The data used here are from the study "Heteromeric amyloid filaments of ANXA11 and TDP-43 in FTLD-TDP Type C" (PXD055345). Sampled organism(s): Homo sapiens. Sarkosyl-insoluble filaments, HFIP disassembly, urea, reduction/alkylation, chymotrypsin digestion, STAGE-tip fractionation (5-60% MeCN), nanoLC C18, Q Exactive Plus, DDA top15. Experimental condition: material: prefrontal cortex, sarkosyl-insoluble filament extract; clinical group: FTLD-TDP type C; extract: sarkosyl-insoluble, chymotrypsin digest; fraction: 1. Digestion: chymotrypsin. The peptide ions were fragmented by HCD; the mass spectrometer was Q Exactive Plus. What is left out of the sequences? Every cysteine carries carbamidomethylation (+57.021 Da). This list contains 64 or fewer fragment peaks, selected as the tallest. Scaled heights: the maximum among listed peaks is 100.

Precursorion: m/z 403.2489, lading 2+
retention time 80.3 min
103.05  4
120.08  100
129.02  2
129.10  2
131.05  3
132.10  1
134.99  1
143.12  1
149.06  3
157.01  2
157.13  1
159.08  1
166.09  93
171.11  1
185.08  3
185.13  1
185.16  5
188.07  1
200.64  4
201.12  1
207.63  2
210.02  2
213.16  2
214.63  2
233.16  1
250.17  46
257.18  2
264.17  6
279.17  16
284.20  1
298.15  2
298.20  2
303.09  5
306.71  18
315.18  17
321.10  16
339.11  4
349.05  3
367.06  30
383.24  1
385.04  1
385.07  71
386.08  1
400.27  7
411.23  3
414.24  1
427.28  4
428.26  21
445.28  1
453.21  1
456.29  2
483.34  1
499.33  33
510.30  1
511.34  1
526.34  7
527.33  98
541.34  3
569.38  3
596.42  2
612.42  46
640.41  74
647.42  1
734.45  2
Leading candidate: ASRIVLF [99%]
PTMs: none
Formula: C38H64N10O9
Mass error: -3.1 ppm
Share of listed intensity explained: 67%
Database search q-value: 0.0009
Protein's organism: Homo sapiens
Observed mass: 804.483 Da
Residues the ladder does not order: none
Assigned peaks: 166.09 y1; 279.17 y2; 647.42 y5; 734.45 y6; 159.08 b2; 315.18 b3; 428.26 b4; 214.63 b4^2; 527.33 b5; 264.17 b5^2; 640.41 b6; 298.15 b3-NH3; 411.23 b4-NH3; 510.30 b5-NH3; 400.27 a4; 499.33 a5; 612.42 a6; 185.16 internal-IV-CO; 213.16 internal-IV; 456.29 internal-SRIV; 120.08 imm(F)